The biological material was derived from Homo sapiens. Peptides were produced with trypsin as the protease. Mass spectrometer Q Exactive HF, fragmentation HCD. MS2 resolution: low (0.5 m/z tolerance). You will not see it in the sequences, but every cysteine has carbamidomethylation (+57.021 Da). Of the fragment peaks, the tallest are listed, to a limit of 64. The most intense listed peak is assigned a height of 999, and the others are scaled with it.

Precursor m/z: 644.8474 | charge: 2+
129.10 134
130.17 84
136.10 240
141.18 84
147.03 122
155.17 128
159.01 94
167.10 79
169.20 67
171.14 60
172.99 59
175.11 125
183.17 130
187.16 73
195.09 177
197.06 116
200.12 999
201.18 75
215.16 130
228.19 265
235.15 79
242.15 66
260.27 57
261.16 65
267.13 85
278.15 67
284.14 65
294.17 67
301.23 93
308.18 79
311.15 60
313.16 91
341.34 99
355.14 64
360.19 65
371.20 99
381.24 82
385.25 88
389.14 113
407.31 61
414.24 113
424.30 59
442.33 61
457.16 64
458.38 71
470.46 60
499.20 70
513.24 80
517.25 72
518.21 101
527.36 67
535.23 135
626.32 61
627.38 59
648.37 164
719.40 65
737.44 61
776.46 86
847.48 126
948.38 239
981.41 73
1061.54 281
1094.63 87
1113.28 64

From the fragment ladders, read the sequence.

In neutral form, the 2+ precursor at m/z 644.8474 has a mass of 1287.680 Da.

Here is the y series, read from the C-terminus and starting from water plus a proton (19.018):
y1 147.03: +128.01 = K/Q
y2 278.15: +131.12 = M
y3 407.31: +129.16 = E
y4 535.23: +127.92 = K/Q
y5 648.37: +113.14 = L/I
y6 776.46: +128.09 = K/Q
y7 847.48: +71.02 = A
y8 948.38: +100.90 = T
y9 1061.54: +113.16 = L/I
From the end of the y ladder to the whole peptide (MH+): 227.15 = a gap consistent with A + R, or K/Q + V, or L/I + N

b ladder, starting at 1.007 for a proton, read from the N-terminus:
b2 228.19: +227.18 = a gap consistent with A + R, or K/Q + V, or L/I + N
b3 341.34: +113.15 = L/I
b4 442.33: +100.99 = T
b5 513.24: +70.91 = A

That gives <227.18>LTA(K/Q)L(K/Q)EM(K/Q); these steps do not settle the rest. Mass does not tell L from I, so L stands for either.

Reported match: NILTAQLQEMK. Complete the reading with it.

NI accounts for the 227.18 gap (calc. 227.127).
Peptide mass: 1287.686 Da (calculated).

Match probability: 0.99
Annotated peaks: 129.10 (y1-18), 147.03 (y1), 200.12 (a2), 228.19 (b2), 261.16 (y2-17), 278.15 (y2), 313.16 (a3), 341.34 (b3), 389.14 (y3-18 or y6(2+)), 407.31 (y3), 414.24 (a4), 424.30 (b4-18), 442.33 (b4), 513.24 (b5), 517.25 (y4-18), 518.21 (y4-17), 535.23 (y4), 648.37 (y5), 737.44 (b7-17), 776.46 (y6), 847.48 (y7), 948.38 (y8), 1061.54 (y9)